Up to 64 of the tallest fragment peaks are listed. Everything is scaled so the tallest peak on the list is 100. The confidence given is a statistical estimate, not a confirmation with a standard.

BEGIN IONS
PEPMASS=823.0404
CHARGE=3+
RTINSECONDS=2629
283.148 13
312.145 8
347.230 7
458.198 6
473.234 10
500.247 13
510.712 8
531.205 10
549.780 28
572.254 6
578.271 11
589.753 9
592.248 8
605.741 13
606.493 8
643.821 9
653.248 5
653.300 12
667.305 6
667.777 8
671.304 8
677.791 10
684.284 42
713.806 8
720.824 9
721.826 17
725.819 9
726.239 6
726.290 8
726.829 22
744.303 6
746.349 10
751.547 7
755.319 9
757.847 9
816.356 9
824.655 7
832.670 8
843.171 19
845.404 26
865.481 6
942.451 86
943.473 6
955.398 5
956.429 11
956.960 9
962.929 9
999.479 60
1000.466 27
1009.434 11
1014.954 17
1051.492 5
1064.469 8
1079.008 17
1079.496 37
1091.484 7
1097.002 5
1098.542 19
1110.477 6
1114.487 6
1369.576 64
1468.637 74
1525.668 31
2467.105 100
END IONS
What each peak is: 347.230 y3+, 845.404 y8+, 942.451 y9+, 999.479 y10+, 500.247 y10++, 1098.542 y11+, 549.780 y11++, 956.960 y18++, 1079.008 y20++, 592.248 b10++, 1369.576 b11+, 1468.637 b12+, 1525.668 b13+, 1110.477 b20++, 725.819 b12-H2O++, 283.148 a2+, 2467.105 parent+
Candidate sequences:
1. YFEN[Deamidated]GKDVNDWVGPPNDN[Deamidated]GVTK	likely
2. YFEN[Deamidated]GKDVNDWVGPPN[Deamidated]DNGVTK	long shot
Same sequence; the site is what is uncertain.

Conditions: The digest was prepared with trypsin. Data acquired on Q Exactive.